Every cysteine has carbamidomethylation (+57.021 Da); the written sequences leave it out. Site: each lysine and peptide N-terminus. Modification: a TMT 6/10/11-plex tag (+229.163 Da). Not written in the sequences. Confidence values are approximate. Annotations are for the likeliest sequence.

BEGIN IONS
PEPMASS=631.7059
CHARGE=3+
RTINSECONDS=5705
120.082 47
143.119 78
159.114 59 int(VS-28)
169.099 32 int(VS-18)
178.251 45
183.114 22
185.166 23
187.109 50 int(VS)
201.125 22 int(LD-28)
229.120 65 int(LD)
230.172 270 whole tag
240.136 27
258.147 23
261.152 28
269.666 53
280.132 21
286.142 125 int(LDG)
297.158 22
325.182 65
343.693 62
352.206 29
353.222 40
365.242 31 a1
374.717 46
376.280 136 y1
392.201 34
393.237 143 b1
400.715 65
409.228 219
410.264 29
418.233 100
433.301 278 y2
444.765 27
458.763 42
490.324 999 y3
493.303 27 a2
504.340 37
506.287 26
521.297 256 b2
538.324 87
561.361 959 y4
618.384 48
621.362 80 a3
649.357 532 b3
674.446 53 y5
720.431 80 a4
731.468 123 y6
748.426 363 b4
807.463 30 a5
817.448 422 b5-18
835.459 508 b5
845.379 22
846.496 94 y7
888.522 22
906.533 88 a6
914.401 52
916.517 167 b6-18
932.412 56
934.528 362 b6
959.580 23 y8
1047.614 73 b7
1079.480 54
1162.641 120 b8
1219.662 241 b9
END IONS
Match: YQQVSVLDGIAGGK
P(correct): 0.99
Other candidates: none in contention
Molecular formula: C79[13C]8H143N19[15N]2O25; Calculated mass: 1892.0773 Da; Cleavages seen: 13 of 13; Protein match: YdjI (Dhaf_3078, B8G040); Protein positions: 239-252; Organism: Desulfitobacterium hafniense; Observed mass: 1892.096 Da

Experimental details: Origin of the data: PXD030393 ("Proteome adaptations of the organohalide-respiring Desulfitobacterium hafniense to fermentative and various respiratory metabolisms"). The sample comes from Desulfitobacterium hafniense DCB-2. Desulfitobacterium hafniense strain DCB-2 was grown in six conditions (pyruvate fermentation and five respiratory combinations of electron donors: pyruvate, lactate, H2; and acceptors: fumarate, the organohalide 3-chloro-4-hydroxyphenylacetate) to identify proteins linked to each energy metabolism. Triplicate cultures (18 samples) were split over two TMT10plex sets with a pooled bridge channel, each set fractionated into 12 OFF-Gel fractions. The sample: strain: DCB-2; material: cells; extract: OFF-Gel peptide fraction; fraction: 06. Protease used: trypsin. Mass spectrometer: Orbitrap Fusion Lumos. Fragmentation method: HCD.